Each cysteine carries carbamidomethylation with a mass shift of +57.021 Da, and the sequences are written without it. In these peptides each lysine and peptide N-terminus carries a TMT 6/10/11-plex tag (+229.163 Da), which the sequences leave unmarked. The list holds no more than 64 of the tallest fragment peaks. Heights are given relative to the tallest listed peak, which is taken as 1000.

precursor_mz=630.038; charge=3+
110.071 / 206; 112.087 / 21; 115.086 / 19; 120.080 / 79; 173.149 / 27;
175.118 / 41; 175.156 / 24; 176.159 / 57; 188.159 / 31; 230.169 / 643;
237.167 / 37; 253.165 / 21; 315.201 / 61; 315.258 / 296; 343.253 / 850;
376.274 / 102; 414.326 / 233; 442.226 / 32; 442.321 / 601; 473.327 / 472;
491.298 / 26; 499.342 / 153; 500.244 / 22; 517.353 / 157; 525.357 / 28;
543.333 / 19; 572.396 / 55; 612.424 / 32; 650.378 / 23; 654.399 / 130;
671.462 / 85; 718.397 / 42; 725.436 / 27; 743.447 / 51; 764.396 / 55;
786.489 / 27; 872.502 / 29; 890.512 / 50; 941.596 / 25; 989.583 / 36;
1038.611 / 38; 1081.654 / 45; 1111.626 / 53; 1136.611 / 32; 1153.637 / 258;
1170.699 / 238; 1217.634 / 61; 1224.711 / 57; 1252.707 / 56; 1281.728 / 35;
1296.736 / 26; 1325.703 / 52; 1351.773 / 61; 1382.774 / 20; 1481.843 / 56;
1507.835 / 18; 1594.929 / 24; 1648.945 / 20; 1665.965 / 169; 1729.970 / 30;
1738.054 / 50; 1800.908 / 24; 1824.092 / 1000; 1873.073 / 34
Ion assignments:
376.27: y1+ +K
473.33: y2+ +P
237.17: y2++
572.40: y3+ +V
671.46: y4+ +V
786.49: y5+ +D
1170.70: y8+ +LRD
650.38: y9++ +E
343.25: b1+ +I
442.32: b2+ +V
718.40: b4+ +M(+15.99)E
1217.63: b8+
1281.73: y9-H2O+
1382.77: y10-CH4SO+
1481.84: y11-CH4SO+
525.36: b3-CH4SO+
654.40: b4-CH4SO+
1038.61: b7-CH4SO+
1153.64: b8-CH4SO+
1252.71: b9-CH4SO+
1351.77: b10-CH4SO+
315.26: a1+
414.33: a2+
500.24: int. LRDD
112.09: Imm-R-NH3
230.17: tag ion
Top candidate: IVM(+15.99)ELRDDVVPK
Conf.: 0.99
Other possibilities: none
Mods: oxidation on M3
Molecular formula: C78[13C]8H148N18[15N]2O24S
Intensity explained: 61%
Protein: Peptidyl-prolyl cis-trans isomerase (NEMVEDRAFT_v1g237586, A7SXN2)
Protein positions: 19-30
Measured neutral mass: 1887.092 Da
Order not shown by the fragments: L5-D7

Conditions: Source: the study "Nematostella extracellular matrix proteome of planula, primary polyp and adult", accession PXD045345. Source species: Nematostella vectensis. Sample conditions: material: decellularized mesoglea (extracellular matrix). Protein cleavage by trypsin. Note that the instrument was Q Exactive.